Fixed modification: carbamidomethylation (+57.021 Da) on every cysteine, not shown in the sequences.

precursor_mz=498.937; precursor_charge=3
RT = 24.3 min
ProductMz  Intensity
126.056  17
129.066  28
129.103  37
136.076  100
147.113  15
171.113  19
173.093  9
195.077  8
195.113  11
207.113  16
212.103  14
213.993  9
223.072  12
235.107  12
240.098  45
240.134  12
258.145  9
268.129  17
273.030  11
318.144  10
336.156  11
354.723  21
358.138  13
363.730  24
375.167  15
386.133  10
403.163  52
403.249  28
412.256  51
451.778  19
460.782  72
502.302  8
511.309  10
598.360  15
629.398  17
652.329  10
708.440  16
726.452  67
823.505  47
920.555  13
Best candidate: [Gln->pyro-Glu]-QQYATPPPPKKEK
Probability: 0.99
Modified residues: cyclisation to pyroglutamate on the N-terminus | Molecular formula: C69H107N17O20 | Cleavages seen: 8 of 12 | From protein: RING1 and YY1-binding protein (RYBP, Q8N488) | Precursor neutral mass: 1493.789 Da
Fragment ions: {"129.103": "y1-H2O+", "136.076": "imm. Y", "147.113": "y1+", "173.093": "int AT", "195.113": "int PP", "207.113": "int YA-CO", "212.103": "a2+", "223.072": "b2-NH3+", "235.107": "int YA", "240.098": "b2+", "258.145": "y2-H2O+", "318.144": "int YAT-H2O", "336.156": "int YAT", "354.723": "y6-H2O++", "363.730": "y6++", "375.167": "a3+", "386.133": "b3-NH3+", "403.163": "b3+", "403.249": "y7-H2O++", "412.256": "y7++", "451.778": "y8-H2O++", "460.782": "y8++", "502.302": "y9-H2O++", "511.309": "y9++", "629.398": "y5+", "708.440": "y6-H2O+", "726.452": "y6+", "823.505": "y7+", "920.555": "y8+"}

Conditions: Organism of origin: Homo sapiens. For these spectra the fragmentation method was HCD.